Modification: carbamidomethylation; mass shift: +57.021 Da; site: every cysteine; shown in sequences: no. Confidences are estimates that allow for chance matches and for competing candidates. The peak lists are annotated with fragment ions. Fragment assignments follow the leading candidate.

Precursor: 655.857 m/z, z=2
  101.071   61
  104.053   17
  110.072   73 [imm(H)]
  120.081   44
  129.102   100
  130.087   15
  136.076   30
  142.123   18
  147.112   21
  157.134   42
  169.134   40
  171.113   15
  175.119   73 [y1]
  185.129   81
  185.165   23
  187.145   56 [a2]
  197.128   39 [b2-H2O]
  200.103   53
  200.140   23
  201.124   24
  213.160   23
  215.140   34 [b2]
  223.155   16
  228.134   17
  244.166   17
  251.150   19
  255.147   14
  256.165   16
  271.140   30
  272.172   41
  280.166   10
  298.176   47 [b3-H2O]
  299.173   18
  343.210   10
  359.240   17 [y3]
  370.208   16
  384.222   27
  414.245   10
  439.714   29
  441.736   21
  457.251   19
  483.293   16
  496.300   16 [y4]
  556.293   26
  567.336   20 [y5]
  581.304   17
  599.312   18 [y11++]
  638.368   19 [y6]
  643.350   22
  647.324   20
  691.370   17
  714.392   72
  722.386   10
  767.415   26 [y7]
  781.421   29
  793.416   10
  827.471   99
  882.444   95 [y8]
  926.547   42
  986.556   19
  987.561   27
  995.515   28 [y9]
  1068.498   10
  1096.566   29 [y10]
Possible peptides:
#1 LTTLDEAAHAIR (prob. 0.99)
Theoretical neutral mass: 1309.6990 Da; Intensity explained: 30%; Backbone bonds with an ion: 10 of 11; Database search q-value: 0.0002; Species: Myxococcus xanthus; Precursor neutral mass: 1309.699 Da; Order not fixed by the main ion series: A10-I11
Looks chimeric with: IAAQVLAQTAAPR (2+), giving 185.129 = b2; 256.165 = b3; 272.172 = y2; 343.210 = y3; 384.222 = b4; 414.245 = y4; 483.293 = b5; 643.350 = y6; 714.392 = y7; 827.471 = y8; 926.547 = y9

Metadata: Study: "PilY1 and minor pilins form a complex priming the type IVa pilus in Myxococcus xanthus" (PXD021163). The sample is from Myxococcus xanthus DK 1622. Sample details: strain: DK1622 derivative. Proteins were digested with trypsin. The mass spectrometer was Q Exactive.